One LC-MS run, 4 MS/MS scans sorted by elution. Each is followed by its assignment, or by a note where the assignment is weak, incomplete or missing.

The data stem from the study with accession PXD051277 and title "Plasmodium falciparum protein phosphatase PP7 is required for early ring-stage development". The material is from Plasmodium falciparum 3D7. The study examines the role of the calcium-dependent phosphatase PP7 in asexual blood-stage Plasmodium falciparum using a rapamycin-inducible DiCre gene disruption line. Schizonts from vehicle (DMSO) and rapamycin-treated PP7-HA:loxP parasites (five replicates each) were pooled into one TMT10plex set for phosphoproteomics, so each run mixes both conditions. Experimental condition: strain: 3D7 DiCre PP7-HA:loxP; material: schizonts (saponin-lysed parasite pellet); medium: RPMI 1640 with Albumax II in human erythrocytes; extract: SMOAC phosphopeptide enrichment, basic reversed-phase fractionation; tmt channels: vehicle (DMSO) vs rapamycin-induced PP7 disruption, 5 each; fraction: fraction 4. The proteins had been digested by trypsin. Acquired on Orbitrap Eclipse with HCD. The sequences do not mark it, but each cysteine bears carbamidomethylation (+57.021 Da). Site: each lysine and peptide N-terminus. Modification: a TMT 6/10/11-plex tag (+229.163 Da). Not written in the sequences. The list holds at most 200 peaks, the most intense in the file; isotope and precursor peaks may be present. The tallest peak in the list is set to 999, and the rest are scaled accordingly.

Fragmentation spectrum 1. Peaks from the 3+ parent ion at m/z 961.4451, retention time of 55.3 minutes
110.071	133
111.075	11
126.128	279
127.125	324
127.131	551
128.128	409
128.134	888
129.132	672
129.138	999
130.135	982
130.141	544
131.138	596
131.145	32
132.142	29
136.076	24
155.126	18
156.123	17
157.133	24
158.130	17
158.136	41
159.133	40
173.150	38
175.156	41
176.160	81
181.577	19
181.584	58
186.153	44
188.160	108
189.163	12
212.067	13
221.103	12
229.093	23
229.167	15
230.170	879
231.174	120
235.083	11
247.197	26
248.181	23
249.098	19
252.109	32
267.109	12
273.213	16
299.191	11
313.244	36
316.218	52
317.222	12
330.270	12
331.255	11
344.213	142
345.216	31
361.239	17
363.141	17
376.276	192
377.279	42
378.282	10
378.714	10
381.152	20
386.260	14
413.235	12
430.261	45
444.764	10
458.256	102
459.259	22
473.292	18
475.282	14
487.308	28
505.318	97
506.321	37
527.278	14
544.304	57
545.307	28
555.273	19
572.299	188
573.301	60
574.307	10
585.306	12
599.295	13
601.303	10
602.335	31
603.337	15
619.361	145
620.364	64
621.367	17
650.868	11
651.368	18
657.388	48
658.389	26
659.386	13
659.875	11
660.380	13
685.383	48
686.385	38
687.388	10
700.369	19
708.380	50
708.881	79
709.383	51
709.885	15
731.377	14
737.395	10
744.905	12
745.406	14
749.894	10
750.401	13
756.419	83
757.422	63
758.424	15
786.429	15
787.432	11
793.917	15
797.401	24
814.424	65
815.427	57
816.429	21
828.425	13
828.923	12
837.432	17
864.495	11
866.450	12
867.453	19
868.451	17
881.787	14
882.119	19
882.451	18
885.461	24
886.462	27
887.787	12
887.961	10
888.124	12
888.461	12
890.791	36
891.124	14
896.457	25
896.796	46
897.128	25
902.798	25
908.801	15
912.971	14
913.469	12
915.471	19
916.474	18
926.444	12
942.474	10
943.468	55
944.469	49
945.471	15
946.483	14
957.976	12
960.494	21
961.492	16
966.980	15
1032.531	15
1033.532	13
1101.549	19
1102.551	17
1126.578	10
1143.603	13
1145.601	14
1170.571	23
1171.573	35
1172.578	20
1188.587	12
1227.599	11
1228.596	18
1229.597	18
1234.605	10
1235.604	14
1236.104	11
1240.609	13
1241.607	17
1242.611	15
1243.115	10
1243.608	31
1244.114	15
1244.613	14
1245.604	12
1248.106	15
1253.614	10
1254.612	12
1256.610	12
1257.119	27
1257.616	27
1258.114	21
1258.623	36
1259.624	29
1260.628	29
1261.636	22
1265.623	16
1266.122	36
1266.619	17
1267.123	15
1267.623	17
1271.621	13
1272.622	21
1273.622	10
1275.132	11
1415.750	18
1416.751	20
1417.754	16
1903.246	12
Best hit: NNNIEEKDTS(ph)S(ph)FEHNEK, probability 0.50; NNNIEEKDT(ph)SS(ph)FEHNEK, probability 0.35; NNNIEEKDT(ph)S(ph)SFEHNEK, probability 0.15
The fragments leave the site open.
Taxon: Plasmodium falciparum
Labelled peaks, taking the likeliest candidate:
| m/z | ion |
|---|---|
| 376.276 | y1 |
| 505.318 | y2 |
| 619.361 | y3 |
| 756.419 | y4 |
| 378.714 | y4^2 |
| 885.461 | y5 |
| 1032.531 | y6 |
| 344.213 | b1 |
| 458.256 | b2 |
| 572.299 | b3 |
| 685.383 | b4 |
| 814.424 | b5 |
| 943.468 | b6 |
| 650.868 | b7^2 |
| 1415.750 | b8 |
| 708.380 | b8^2 |
| 487.308 | y2-18 |
| 602.335 | y3-17 |
| 867.453 | y5-18 |
| 1101.549 | y7-98 |
| 555.273 | b3-17 |
| 797.401 | b5-17 |
| 926.444 | b6-17 |
| 749.894 | b9-18^2 |
| 316.218 | a1 |
| 430.261 | a2 |
| 544.304 | a3 |
| 657.388 | a4 |
| 786.429 | a5 |
| 915.471 | a6 |
| 363.141 | internal EHN-18 |
| 381.152 | internal EHN |
| 731.377 | internal EEKD |
| 110.071 | Imm-H |
| 230.170 | whole tag |
| 126.128 | tag reporter |
| 127.125 | tag reporter |
| 127.131 | tag reporter |
| 128.128 | tag reporter |
| 128.134 | tag reporter |
| 129.132 | tag reporter |
| 129.138 | tag reporter |
| 130.135 | tag reporter |
| 130.141 | tag reporter |
| 131.138 | tag reporter |
| 131.145 | tag reporter |
| 111.075 | Imm-H+i |
| 132.142 | tag reporter+i |
| 231.174 | whole tag+i |
| 317.222 | a1+i |
| 345.216 | b1+i |
| 377.279 | y1+i |
| 378.282 | y1+2i |
| 459.259 | b2+i |
| 506.321 | y2+i |
| 545.307 | a3+i |
| 573.301 | b3+i |
| 574.307 | b3+2i |
| 603.337 | y3-17+i |
| 620.364 | y3+i |
| 621.367 | y3+2i |
| 651.368 | b7^2+i |
| 658.389 | a4+i |
| 686.385 | b4+i |
| 687.388 | b4+2i |
| 708.881 | b8^2+i |
| 709.383 | b8^2+2i |
| 709.885 | b8^2+3i |
| 750.401 | b9-18^2+i |
| 757.422 | y4+i |
| 758.424 | y4+2i |
| 787.432 | a5+i |
| 815.427 | b5+i |
| 816.429 | b5+2i |
| 868.451 | y5-18+i |
| 886.462 | y5+i |
| 916.474 | a6+i |
| 944.469 | b6+i |
| 945.471 | b6+2i |
| 946.483 | b6+3i |
| 1033.532 | y6+i |
| 1102.551 | y7-98+i |
| 1416.751 | b8+i |
| 1417.754 | b8+2i |

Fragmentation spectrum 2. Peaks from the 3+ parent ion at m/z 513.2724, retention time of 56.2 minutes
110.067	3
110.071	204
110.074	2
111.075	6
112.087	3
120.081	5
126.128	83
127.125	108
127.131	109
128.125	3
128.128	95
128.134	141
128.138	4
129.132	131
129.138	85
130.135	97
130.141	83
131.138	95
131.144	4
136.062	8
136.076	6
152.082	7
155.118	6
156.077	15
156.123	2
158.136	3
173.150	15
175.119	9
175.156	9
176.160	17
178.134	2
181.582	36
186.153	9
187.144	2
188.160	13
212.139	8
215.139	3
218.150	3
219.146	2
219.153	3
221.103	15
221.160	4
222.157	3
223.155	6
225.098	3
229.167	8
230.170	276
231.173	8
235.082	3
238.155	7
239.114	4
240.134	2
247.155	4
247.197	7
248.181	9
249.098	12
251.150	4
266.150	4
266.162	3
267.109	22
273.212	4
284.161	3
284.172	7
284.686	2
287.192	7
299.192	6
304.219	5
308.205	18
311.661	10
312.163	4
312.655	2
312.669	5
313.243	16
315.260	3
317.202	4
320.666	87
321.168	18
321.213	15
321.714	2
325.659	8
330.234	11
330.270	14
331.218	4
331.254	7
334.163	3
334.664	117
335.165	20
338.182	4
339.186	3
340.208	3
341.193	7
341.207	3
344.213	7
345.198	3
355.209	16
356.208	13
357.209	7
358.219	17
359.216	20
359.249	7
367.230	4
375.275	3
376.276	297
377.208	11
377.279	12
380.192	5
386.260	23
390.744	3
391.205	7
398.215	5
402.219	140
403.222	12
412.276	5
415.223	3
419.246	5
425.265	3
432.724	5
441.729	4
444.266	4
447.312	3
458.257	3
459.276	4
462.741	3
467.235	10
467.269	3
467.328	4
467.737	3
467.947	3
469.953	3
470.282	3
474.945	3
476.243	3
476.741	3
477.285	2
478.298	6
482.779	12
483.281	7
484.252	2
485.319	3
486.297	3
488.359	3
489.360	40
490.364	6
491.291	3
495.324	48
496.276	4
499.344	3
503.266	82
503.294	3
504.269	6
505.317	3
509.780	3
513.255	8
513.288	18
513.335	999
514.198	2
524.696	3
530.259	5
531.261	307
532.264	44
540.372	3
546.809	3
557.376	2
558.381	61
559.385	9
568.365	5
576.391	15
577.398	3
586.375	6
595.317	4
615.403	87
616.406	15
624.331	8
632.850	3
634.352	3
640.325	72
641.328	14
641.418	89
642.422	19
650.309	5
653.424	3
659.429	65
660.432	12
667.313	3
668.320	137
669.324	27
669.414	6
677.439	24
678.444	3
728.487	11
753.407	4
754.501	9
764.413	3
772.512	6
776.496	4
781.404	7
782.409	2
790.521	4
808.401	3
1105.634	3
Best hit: GDEHIT(ph)SLK, probability 0.90; GDEHITS(ph)LK, probability 0.10
The fragments leave the site open.
Calculated mass: 1536.7955 Da
Mass error: -0.1 ppm
Share of listed intensity explained: 59%
Bond coverage: 8 of 8
Taxon: Plasmodium falciparum
Labelled peaks, taking the likeliest candidate:
| m/z | ion |
|---|---|
| 376.276 | y1 |
| 489.360 | y2 |
| 576.391 | y3 |
| 287.192 | b1 |
| 402.219 | b2 |
| 531.261 | b3 |
| 668.320 | b4 |
| 334.664 | b4^2 |
| 781.404 | b5 |
| 391.205 | b5^2 |
| 359.249 | y1-17 |
| 558.381 | y3-18 |
| 659.429 | y4-98 |
| 772.512 | y5-98 |
| 650.309 | b4-18 |
| 325.659 | b4-18^2 |
| 432.724 | b6-98^2 |
| 476.243 | b7-98^2 |
| 503.266 | a3 |
| 640.325 | a4 |
| 753.407 | a5 |
| 223.155 | internal HI-28 |
| 239.114 | internal EH-28 |
| 249.098 | internal EH-18 |
| 251.150 | internal HI |
| 267.109 | internal EH |
| 380.192 | internal EHI |
| 110.071 | Imm-H |
| 230.170 | whole tag |
| 126.128 | tag reporter |
| 127.125 | tag reporter |
| 127.131 | tag reporter |
| 128.125 | tag reporter |
| 128.128 | tag reporter |
| 128.134 | tag reporter |
| 128.138 | tag reporter |
| 129.132 | tag reporter |
| 129.138 | tag reporter |
| 130.135 | tag reporter |
| 130.141 | tag reporter |
| 131.138 | tag reporter |
| 131.144 | tag reporter |
| 111.075 | Imm-H+i |
| 231.173 | whole tag+i |
| 335.165 | b4^2+i |
| 377.279 | y1+i |
| 403.222 | b2+i |
| 476.741 | b7-98^2+i |
| 490.364 | y2+i |
| 504.269 | a3+i |
| 532.264 | b3+i |
| 559.385 | y3-18+i |
| 577.398 | y3+i |
| 641.328 | a4+i |
| 660.432 | y4-98+i |
| 669.324 | b4+i |
| 782.409 | b5+i |

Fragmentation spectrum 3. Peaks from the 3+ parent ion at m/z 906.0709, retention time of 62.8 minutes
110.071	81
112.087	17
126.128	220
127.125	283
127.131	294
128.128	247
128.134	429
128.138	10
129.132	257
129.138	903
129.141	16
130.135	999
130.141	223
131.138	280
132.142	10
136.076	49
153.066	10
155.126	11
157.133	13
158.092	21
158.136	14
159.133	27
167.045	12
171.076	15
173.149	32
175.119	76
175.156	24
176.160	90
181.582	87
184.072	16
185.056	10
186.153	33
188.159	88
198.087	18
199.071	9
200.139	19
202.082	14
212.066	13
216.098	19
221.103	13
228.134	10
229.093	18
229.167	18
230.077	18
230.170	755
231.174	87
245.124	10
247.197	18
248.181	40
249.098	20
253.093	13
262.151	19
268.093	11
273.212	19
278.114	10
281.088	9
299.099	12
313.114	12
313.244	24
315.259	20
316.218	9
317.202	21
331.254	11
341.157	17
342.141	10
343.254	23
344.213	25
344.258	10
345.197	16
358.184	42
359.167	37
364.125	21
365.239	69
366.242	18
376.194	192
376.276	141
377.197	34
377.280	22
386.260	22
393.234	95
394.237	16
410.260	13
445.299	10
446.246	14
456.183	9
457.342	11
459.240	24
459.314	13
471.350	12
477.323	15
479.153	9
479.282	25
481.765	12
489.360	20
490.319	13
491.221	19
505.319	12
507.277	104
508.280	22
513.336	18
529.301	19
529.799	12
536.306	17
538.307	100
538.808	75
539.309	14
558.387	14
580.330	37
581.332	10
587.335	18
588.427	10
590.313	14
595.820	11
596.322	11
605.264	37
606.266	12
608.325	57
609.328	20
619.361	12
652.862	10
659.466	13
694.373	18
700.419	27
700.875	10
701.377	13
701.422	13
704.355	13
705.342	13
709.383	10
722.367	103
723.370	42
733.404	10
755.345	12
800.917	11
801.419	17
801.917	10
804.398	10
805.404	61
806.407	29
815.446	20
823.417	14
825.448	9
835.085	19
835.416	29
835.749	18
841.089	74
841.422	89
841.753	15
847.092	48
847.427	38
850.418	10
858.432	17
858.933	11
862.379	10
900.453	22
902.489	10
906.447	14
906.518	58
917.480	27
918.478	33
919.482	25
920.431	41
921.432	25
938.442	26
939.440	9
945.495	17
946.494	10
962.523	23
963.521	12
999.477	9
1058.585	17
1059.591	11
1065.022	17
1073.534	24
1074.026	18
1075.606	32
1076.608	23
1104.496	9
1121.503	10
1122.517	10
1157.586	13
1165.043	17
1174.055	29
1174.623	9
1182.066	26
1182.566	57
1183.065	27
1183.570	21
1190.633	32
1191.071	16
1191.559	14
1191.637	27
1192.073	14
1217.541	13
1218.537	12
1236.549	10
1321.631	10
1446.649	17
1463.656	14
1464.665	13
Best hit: YNTNT(ph)DS(ph)NNIDIKNDNSR, probability 0.99
Calculated mass: 2715.1944 Da
Mass error: -1.3 ppm
Share of listed intensity explained: 73%
Bond coverage: 13 of 17
Taxon: Plasmodium falciparum
Labelled peaks:
| m/z | ion |
|---|---|
| 175.119 | y1 |
| 262.151 | y2 |
| 376.194 | y3 |
| 491.221 | y4 |
| 605.264 | y5 |
| 962.523 | y6 |
| 481.765 | y6^2 |
| 1075.606 | y7 |
| 538.307 | y7^2 |
| 1190.633 | y8 |
| 595.820 | y8^2 |
| 709.383 | y10^2 |
| 393.234 | b1 |
| 507.277 | b2 |
| 608.325 | b3 |
| 722.367 | b4 |
| 158.092 | y1-17 |
| 245.124 | y2-17 |
| 358.184 | y3-18 |
| 359.167 | y3-17 |
| 945.495 | y6-17 |
| 1058.585 | y7-17 |
| 529.301 | y7-18^2 |
| 700.875 | y10-17^2 |
| 800.917 | y12-98^2 |
| 858.432 | y13-98^2 |
| 590.313 | b3-18 |
| 704.355 | b4-18 |
| 705.342 | b4-17 |
| 805.404 | b5-98 |
| 920.431 | b6-98 |
| 1104.496 | b14-18^2 |
| 365.239 | a1 |
| 479.282 | a2 |
| 580.330 | a3 |
| 694.373 | a4 |
| 587.335 | internal KND |
| 700.419 | internal DIKN |
| 701.377 | internal KNDN |
| 112.087 | Imm-R-17 |
| 136.076 | Imm-Y |
| 230.170 | whole tag |
| 126.128 | tag reporter |
| 127.125 | tag reporter |
| 127.131 | tag reporter |
| 128.128 | tag reporter |
| 128.134 | tag reporter |
| 128.138 | tag reporter |
| 129.132 | tag reporter |
| 129.138 | tag reporter |
| 129.141 | tag reporter |
| 130.135 | tag reporter |
| 130.141 | tag reporter |
| 131.138 | tag reporter |
| 132.142 | tag reporter+i |
| 231.174 | whole tag+i |
| 366.242 | a1+i |
| 377.197 | y3+i |
| 394.237 | b1+i |
| 508.280 | b2+i |
| 529.799 | y7-18^2+i |
| 538.808 | y7^2+i |
| 539.309 | y7^2+2i |
| 581.332 | a3+i |
| 596.322 | y8^2+i |
| 606.266 | y5+i |
| 609.328 | b3+i |
| 701.422 | internal DIKN+i |
| 723.370 | b4+i |
| 801.419 | y12-98^2+i |
| 801.917 | y12-98^2+2i |
| 806.407 | b5-98+i |
| 858.933 | y13-98^2+i |
| 921.432 | b6-98+i |
| 946.494 | y6-17+i |
| 963.521 | y6+i |
| 1059.591 | y7-17+i |
| 1076.608 | y7+i |
| 1191.637 | y8+i |

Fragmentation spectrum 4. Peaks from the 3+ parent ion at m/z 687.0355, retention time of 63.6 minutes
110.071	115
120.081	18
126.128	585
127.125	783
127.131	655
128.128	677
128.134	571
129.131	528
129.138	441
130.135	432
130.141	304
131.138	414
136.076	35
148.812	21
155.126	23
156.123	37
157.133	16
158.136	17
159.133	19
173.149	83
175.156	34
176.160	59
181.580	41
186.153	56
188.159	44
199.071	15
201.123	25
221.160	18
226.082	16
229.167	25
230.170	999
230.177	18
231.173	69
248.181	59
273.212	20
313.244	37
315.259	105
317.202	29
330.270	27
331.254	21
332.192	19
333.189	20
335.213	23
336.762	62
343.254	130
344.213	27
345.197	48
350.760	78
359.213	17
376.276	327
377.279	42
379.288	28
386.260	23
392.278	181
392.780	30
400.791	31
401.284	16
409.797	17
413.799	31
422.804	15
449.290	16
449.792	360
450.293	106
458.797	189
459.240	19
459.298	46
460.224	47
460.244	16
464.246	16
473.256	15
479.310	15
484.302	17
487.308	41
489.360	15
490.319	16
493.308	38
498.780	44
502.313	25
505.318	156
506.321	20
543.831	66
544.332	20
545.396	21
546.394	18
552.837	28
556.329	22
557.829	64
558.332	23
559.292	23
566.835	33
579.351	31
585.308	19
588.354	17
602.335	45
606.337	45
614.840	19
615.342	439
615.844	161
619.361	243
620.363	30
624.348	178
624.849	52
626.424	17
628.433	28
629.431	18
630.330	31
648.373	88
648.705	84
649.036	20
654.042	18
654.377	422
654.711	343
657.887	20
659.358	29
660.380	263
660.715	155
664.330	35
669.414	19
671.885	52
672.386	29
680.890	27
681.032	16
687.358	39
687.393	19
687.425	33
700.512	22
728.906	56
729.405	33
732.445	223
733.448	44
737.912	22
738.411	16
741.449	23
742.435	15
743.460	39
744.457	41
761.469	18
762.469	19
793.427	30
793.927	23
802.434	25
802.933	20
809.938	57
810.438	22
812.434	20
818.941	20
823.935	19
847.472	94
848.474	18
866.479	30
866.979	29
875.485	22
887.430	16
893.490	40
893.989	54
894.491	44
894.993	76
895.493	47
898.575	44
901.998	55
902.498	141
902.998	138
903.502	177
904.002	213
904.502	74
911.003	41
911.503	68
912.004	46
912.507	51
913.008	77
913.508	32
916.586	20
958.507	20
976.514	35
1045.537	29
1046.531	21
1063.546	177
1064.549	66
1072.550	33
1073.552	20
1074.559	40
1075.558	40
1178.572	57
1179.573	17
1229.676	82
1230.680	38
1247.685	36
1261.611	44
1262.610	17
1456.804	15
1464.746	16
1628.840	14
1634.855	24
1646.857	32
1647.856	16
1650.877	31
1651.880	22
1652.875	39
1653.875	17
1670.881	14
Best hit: IKT(ph)DSEDINEK, probability 0.99
Calculated mass: 2058.0855 Da
Mass error: -0.4 ppm
Share of listed intensity explained: 67%
Bond coverage: 10 of 10
Taxon: Plasmodium falciparum
Labelled peaks:
| m/z | ion |
|---|---|
| 376.276 | y1 |
| 505.318 | y2 |
| 619.361 | y3 |
| 732.445 | y4 |
| 847.472 | y5 |
| 976.514 | y6 |
| 1063.546 | y7 |
| 1178.572 | y8 |
| 343.254 | b1 |
| 700.512 | b2 |
| 350.760 | b2^2 |
| 498.780 | b4^2 |
| 664.330 | b7^2 |
| 487.308 | y2-18 |
| 602.335 | y3-17 |
| 958.507 | y6-18 |
| 1045.537 | y7-18 |
| 1261.611 | y9-98 |
| 809.938 | y10-98^2 |
| 392.278 | b3-98^2 |
| 898.575 | b4-98 |
| 449.792 | b4-98^2 |
| 493.308 | b5-98^2 |
| 557.829 | b6-98^2 |
| 1229.676 | b7-98 |
| 615.342 | b7-98^2 |
| 671.885 | b8-98^2 |
| 1456.804 | b9-98 |
| 728.906 | b9-98^2 |
| 793.427 | b10-98^2 |
| 315.259 | a1 |
| 654.377 | prec-98^3 |
| 681.032 | prec-18^3 |
| 230.170 | whole tag |
| 126.128 | tag reporter |
| 127.125 | tag reporter |
| 127.131 | tag reporter |
| 128.128 | tag reporter |
| 128.134 | tag reporter |
| 129.131 | tag reporter |
| 129.138 | tag reporter |
| 130.135 | tag reporter |
| 130.141 | tag reporter |
| 131.138 | tag reporter |
| 231.173 | whole tag+i |
| 377.279 | y1+i |
| 392.780 | b3-98^2+i |
| 450.293 | b4-98^2+i |
| 506.321 | y2+i |
| 558.332 | b6-98^2+i |
| 615.844 | b7-98^2+i |
| 620.363 | y3+i |
| 654.711 | prec-98^3+i |
| 672.386 | b8-98^2+i |
| 729.405 | b9-98^2+i |
| 733.448 | y4+i |
| 793.927 | b10-98^2+i |
| 810.438 | y10-98^2+i |
| 848.474 | y5+i |
| 1064.549 | y7+i |
| 1179.573 | y8+i |
| 1230.680 | b7-98+i |
| 1262.610 | y9-98+i |